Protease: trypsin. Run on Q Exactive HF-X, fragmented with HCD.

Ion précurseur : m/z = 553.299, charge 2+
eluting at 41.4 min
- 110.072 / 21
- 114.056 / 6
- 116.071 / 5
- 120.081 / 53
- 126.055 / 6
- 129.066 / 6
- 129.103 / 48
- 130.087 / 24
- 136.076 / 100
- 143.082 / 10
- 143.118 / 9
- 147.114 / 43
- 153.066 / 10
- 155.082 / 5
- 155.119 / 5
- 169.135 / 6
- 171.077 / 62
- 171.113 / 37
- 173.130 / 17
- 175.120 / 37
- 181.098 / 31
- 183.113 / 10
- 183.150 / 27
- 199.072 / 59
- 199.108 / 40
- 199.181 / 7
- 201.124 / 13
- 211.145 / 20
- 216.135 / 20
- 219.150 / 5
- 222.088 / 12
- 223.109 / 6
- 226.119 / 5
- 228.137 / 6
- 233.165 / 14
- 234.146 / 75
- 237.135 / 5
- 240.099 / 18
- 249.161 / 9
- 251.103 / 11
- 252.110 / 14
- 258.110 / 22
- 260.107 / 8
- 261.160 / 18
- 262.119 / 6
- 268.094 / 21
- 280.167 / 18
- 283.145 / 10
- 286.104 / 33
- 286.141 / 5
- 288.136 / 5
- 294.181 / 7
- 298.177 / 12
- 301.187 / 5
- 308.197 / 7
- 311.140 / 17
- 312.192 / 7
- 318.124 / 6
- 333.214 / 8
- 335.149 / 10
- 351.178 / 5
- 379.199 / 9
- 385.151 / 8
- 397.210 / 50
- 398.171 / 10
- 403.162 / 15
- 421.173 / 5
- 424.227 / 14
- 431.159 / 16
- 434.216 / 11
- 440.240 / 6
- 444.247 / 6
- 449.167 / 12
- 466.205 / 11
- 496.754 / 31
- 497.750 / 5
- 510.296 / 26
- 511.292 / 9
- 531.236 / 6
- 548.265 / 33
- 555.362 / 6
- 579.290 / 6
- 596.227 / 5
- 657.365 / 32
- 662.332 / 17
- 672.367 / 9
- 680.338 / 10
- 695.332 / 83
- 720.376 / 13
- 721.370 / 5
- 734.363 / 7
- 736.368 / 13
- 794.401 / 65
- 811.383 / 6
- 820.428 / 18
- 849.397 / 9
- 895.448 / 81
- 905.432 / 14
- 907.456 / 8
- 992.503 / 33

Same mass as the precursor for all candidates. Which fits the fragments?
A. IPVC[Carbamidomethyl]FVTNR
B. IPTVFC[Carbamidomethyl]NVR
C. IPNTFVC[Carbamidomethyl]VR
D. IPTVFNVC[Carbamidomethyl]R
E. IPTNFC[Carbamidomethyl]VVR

Answer: D, IPTVFNVC[Carbamidomethyl]R. Matched b and y fragment ions: 5 for A, 9 for B, 7 for C, 12 for D and 7 for E.

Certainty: firm
Peaks accounted for:
y(5): 695.332
y(7): 895.448
y(6): 794.401
imm F: 120.081
y(1): 175.120
y(4): 548.265
y(8): 992.503
y(8)++: 496.754
a(2): 183.150
b(2): 211.145
int. PTV-H2O: 280.167
int. PTV: 298.177
y(3): 434.216
y(2): 335.149
b(6): 672.367
b(3)-H2O: 294.181
b(3): 312.192
y(4)-NH3: 531.236
y(2)-NH3: 318.124
Looks chimeric with: GGHVDLTMLGAM[Oxidation]QVSK (3+, m/z 553.95): y(1) 147.114, y(2) 234.146, b(3) 252.110, y(3) 333.214, b(4) 351.178, b(5) 466.205, b(6) 579.290, b(7) 680.338, y(7) 736.368, b(8) 811.383